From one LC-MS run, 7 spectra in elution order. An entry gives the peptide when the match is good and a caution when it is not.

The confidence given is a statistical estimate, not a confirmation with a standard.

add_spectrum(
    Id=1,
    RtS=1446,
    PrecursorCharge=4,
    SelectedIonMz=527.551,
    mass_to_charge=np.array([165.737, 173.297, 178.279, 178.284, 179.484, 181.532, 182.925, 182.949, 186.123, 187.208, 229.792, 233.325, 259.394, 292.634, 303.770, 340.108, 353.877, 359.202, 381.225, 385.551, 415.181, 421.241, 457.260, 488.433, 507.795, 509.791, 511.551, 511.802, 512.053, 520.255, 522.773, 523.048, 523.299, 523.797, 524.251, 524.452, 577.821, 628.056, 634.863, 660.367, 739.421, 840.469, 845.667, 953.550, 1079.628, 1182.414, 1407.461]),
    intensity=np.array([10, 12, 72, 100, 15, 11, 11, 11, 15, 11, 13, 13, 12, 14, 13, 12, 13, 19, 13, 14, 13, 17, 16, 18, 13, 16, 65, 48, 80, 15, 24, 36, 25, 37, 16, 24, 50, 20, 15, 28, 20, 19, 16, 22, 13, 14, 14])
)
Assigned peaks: 359.202 [y(7)^2]; 577.821 [y(11)^2]; 385.551 [y(11)^3]; 509.791 [y(19)^4]; 739.421 [b(7)]; 840.469 [b(8)]; 953.550 [b(9)]; 186.123 [y(2)-18]; 511.551 [prec-64^4]; 523.048 [prec-18^4]; 523.299 [prec-17^4]; 511.802 [prec-64^4 13C]; 512.053 [prec-64^4 13C2]
Peptide candidates:
1) AANRVNITIHTAKPGM[Oxidation]VIGK (prob. 60%)

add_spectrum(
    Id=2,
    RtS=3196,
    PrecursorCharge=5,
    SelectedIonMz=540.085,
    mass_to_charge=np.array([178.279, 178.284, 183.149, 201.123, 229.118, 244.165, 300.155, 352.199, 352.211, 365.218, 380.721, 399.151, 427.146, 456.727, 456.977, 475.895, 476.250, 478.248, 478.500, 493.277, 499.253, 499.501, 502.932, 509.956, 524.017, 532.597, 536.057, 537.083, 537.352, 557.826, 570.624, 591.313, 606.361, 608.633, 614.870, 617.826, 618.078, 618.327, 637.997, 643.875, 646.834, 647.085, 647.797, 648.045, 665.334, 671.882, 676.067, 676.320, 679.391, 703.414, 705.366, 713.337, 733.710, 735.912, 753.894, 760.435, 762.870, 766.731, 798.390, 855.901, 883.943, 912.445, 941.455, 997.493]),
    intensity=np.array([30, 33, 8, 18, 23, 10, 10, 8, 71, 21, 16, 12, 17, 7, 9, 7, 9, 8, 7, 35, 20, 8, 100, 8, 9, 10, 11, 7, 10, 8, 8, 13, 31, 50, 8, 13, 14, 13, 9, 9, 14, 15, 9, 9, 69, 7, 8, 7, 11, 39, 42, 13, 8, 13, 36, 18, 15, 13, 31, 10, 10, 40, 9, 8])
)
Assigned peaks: 365.218 [y(3)]; 493.277 [y(4)]; 606.361 [y(5)]; 703.414 [y(6)]; 352.211 [y(6)^2]; 760.435 [y(7)]; 380.721 [y(7)^2]; 733.710 [y(19)^3]; 766.731 [y(20)^3]; 229.118 [b(2)]; 300.155 [b(3)]; 762.870 [b(13)^2]; 912.445 [b(16)^2]; 608.633 [b(16)^3]; 997.493 [b(18)^2]; 665.334 [b(18)^3]; 476.250 [y(4)-17]; 201.123 [a(2)]
Peptide candidates:
1) LDAVVLSHYHHDHIADIGPLQFAK (prob. 90%)

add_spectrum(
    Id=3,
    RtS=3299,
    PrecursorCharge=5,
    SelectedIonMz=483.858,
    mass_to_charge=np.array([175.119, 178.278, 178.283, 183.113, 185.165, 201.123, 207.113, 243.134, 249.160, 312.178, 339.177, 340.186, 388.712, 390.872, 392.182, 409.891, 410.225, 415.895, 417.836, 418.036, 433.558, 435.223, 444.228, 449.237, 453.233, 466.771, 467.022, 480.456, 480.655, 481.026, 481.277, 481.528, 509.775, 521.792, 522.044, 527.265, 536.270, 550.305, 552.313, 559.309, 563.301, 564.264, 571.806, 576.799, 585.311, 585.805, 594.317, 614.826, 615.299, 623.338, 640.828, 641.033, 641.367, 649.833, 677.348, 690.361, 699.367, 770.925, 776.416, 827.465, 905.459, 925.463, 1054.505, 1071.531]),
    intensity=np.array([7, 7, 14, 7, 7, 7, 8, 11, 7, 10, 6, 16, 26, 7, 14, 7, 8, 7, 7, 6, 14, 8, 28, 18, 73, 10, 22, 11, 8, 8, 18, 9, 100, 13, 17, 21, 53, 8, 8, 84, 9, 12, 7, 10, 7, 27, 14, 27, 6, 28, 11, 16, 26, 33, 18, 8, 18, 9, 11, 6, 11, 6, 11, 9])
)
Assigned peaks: 175.119 [y(1)]; 312.178 [y(2)]; 449.237 [y(3)]; 564.264 [y(4)]; 677.348 [y(5)]; 339.177 [y(5)^2]; 776.416 [y(6)]; 388.712 [y(6)^2]; 905.459 [y(7)]; 453.233 [y(7)^2]; 509.775 [y(8)^2]; 340.186 [y(8)^3]; 559.309 [y(9)^2]; 623.338 [y(10)^2]; 415.895 [y(10)^3]; 1071.531 [b(9)]; 536.270 [b(9)^2]; 585.805 [b(10)^2]; 649.833 [b(11)^2]; 699.367 [b(12)^2]; 444.228 [y(7)-18^2]; 550.305 [y(9)-18^2]; 614.826 [y(10)-17^2]; 925.463 [b(8)-17]; 1054.505 [b(9)-17]; 527.265 [b(9)-18^2]; 576.799 [b(10)-18^2]; 640.828 [b(11)-18^2]; 690.361 [b(12)-18^2]; 480.456 [prec-17^5]; 183.113 [int(SI-18)]; 201.123 [int(SI)]; 243.134 [int(IE)]; 480.655 [prec-17^5 13C]
Peptide candidates:
1) QQSIKDIEEVQVLEVIDHHR (prob. 99%)

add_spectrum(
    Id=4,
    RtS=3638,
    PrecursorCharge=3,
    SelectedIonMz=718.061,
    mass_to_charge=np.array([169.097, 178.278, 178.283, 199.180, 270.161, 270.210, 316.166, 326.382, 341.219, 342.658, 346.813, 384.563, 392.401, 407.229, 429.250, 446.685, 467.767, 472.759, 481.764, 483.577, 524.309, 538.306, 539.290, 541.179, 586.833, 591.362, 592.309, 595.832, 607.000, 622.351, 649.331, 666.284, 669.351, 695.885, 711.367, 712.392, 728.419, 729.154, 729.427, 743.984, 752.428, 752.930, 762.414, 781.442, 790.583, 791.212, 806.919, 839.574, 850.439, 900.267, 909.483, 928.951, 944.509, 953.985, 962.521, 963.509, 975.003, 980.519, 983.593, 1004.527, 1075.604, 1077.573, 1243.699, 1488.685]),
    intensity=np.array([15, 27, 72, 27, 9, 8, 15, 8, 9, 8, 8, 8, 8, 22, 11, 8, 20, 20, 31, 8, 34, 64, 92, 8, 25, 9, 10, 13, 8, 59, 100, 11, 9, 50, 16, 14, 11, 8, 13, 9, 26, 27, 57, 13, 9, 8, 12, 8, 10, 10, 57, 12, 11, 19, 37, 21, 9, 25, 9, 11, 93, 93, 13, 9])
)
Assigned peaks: 407.229 [y(3)]; 592.309 [y(5)]; 649.331 [y(6)]; 762.414 [y(7)]; 909.483 [y(8)]; 980.519 [y(9)]; 1077.573 [y(10)]; 539.290 [y(10)^2]; 595.832 [y(11)^2]; 963.509 [y(17)^2]; 341.219 [b(3)]; 591.362 [b(5)]; 728.419 [b(6)]; 962.521 [b(8)]; 481.764 [b(8)^2]; 1075.604 [b(9)]; 538.306 [b(9)^2]; 586.833 [b(10)^2]; 1243.699 [b(11)]; 622.351 [b(11)^2]; 695.885 [b(12)^2]; 752.428 [b(13)^2]; 944.509 [b(8)-18]; 472.759 [b(8)-18^2]; 199.180 [a(2)]; 712.392 [prec-17^3]; 169.097 [int(PA)]; 316.166 [int(PAF)]; 429.250 [int(FLPA)]; 752.930 [b(13)^2 13C]
Peptide candidates:
1) IINIHHSFLPAFIGANPYK (prob. 99%)

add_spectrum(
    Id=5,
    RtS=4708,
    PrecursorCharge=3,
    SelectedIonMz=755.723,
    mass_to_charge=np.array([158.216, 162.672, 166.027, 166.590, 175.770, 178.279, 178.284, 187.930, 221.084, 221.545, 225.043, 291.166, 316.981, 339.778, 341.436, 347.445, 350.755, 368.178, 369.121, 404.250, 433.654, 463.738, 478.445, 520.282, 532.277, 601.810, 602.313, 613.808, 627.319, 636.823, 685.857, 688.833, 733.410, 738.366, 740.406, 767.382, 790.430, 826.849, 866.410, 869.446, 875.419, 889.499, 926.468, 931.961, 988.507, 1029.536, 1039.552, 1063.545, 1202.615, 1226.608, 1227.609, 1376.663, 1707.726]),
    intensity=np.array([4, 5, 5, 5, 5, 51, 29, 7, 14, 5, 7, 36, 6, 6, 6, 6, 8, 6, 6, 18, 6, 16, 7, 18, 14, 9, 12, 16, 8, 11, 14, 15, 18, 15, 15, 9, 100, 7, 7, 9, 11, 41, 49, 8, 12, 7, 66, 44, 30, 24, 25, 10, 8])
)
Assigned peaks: 291.166 [y(3)]; 404.250 [y(4)]; 733.410 [y(7)]; 790.430 [y(8)]; 889.499 [y(9)]; 1063.545 [y(10)]; 532.277 [y(10)^2]; 1226.608 [y(11)]; 613.808 [y(11)^2]; 627.319 [b(5)]; 740.406 [b(6)]; 869.446 [b(7)]; 926.468 [b(8)]; 463.738 [b(8)^2]; 1039.552 [b(9)]; 520.282 [b(9)^2]; 1202.615 [b(10)]; 601.810 [b(10)^2]; 1376.663 [b(11)]; 688.833 [b(11)^2]; 738.366 [b(12)^2]; 931.961 [y(17)-18^2]; 988.507 [y(18)-18^2]; 866.410 [b(15)-17^2]; 602.313 [b(10)^2 13C]; 1227.609 [y(11) 13C]
Peptide candidates:
1) DRLNQIEGIYC[+71.0371]VGSEILGSK (prob. 90%)

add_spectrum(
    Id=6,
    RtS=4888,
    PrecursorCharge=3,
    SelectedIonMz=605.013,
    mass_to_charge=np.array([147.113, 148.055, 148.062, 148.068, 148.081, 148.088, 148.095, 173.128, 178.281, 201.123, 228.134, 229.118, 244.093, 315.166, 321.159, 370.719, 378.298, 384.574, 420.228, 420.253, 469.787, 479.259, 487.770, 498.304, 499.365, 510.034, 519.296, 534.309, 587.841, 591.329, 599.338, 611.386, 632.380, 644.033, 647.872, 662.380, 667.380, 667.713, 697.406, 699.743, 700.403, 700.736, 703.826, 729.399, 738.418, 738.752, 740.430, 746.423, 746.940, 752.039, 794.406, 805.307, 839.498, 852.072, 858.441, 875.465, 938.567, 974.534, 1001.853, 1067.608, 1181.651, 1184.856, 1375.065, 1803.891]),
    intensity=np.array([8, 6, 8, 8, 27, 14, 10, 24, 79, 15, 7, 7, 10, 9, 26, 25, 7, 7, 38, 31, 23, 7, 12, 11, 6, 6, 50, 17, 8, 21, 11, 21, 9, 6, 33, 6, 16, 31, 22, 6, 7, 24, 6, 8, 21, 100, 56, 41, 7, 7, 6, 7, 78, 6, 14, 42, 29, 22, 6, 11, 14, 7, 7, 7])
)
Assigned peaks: 147.113 [y(1)]; 321.159 [y(2)]; 420.228 [y(3)]; 519.296 [y(4)]; 632.380 [y(5)]; 746.423 [y(6)]; 875.465 [y(7)]; 974.534 [y(8)]; 487.770 [y(8)^2]; 498.304 [b(4)]; 611.386 [b(5)]; 740.430 [b(6)]; 370.719 [b(6)^2]; 839.498 [b(7)]; 420.253 [b(7)^2]; 938.567 [b(8)]; 469.787 [b(8)^2]; 1067.608 [b(9)]; 534.309 [b(9)^2]; 1181.651 [b(10)]; 591.329 [b(10)^2]; 647.872 [b(11)^2]; 697.406 [b(12)^2]; 746.940 [b(13)^2]; 729.399 [y(6)-17]; 858.441 [y(7)-17]; 479.259 [y(8)-17^2]; 599.338 [prec-17^3]; 201.123 [int(EV-28)]; 228.134 [int(NL)]; 229.118 [int(EV)]; 244.093 [int(EN)]
Peptide candidates:
1) RLEVIEVVENLVVC[+71.0371]K (prob. 90%)

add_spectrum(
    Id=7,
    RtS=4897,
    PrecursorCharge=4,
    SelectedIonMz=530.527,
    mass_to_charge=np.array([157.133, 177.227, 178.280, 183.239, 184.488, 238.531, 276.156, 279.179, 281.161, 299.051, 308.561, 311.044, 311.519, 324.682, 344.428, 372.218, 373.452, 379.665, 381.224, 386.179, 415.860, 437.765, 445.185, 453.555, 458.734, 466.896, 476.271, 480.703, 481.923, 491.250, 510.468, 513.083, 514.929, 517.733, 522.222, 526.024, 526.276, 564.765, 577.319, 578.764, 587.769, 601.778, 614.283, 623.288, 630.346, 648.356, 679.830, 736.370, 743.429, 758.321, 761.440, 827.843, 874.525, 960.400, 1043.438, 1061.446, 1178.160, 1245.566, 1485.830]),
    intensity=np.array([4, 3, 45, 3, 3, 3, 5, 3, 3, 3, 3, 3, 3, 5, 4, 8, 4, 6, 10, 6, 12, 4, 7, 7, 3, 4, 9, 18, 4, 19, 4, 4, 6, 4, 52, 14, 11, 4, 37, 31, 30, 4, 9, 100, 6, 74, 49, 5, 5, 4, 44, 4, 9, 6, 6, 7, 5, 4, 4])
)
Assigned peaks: 276.156 [y(2)]; 476.271 [y(4)]; 577.319 [y(5)]; 648.356 [y(6)]; 324.682 [y(6)^2]; 761.440 [y(7)]; 381.224 [y(7)^2]; 874.525 [y(8)]; 437.765 [y(8)^2]; 758.321 [b(6)]; 379.665 [b(6)^2]; 445.185 [b(7)^2]; 960.400 [b(8)]; 480.703 [b(8)^2]; 1061.446 [b(9)]; 587.769 [b(10)^2]; 1245.566 [b(11)]; 623.288 [b(11)^2]; 415.860 [b(11)^3]; 679.830 [b(12)^2]; 453.555 [b(12)^3]; 736.370 [b(13)^2]; 491.250 [b(13)^3]; 514.929 [b(14)^3]; 630.346 [y(6)-18]; 743.429 [y(7)-18]; 1043.438 [b(9)-18]; 522.222 [b(9)-18^2]; 578.764 [b(10)-18^2]; 614.283 [b(11)-18^2]; 526.024 [prec-18^4]; 526.276 [prec-17^4]
Peptide candidates:
1) DRHADYMATLALIATSIEK (prob. 99%)

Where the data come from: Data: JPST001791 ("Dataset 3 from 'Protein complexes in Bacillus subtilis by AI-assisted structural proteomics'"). Origin (species): Bacillus subtilis subsp. subtilis str. 168. Cells crosslinked in suspension with DSSO, lysed; soluble proteome fractionated by protein SEC into pools; tryptic digestion; crosslinked peptides enriched by SCX and separated by peptide SEC; Orbitrap Fusion Lumos or Q Exactive HF LC-MS/MS. The sample: strain: 168; material: cells, soluble proteome; treatment: in-cell crosslinking with DSSO; extract: crosslinked peptides enriched by cation exchange and size exclusion chromatography. Proteolysis: trypsin. Data acquired on Orbitrap Fusion Lumos.